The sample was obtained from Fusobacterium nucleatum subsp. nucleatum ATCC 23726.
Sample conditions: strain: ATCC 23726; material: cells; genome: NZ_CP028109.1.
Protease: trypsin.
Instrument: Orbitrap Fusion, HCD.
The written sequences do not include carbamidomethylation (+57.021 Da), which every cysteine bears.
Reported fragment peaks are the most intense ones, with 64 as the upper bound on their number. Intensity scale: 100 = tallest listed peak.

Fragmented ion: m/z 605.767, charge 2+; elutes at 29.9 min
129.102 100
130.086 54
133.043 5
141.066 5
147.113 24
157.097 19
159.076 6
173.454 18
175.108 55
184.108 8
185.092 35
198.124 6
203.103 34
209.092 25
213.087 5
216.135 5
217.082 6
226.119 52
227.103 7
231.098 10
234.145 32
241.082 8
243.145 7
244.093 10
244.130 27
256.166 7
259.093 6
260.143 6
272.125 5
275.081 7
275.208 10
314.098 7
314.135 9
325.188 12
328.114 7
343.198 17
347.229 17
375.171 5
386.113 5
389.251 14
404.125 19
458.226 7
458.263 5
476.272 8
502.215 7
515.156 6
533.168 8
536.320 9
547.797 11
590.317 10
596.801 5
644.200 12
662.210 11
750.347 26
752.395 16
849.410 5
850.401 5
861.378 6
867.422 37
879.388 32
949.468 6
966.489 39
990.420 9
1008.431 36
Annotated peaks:
| m/z | ion |
|---|---|
| 147.113 | y1 +K |
| 234.145 | y2 +S |
| 347.229 | y3 +I |
| 476.272 | y4 +E |
| 590.317 | y5 +N |
| 750.347 | y6 +C |
| 879.388 | y7 +E |
| 1008.431 | y8 +E |
| 203.103 | b2 +TT |
| 129.102 | y1-H2O |
| 130.086 | y1-NH3 |
| 216.135 | y2-H2O |
| 458.263 | y4-H2O |
| 861.378 | y7-H2O |
| 990.420 | y8-H2O |
| 185.092 | b2-H2O |
| 314.135 | b3-H2O |
| 175.108 | a2 |
| 386.113 | internal ECN-H2O |
| 404.125 | internal ECN |
| 533.168 | internal EECN |
| 133.043 | C(cam) immonium |
Candidates:
1. TTEECNEISK - secure, 99%
Molecular formula: C47H79N13O22S; Monoisotopic mass: 1209.5183 Da; Bond coverage: 8 of 9; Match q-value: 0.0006; Precursor neutral mass: 1209.519 Da; Cleavage: one end was not made by the enzyme; Order not shown by the fragments: none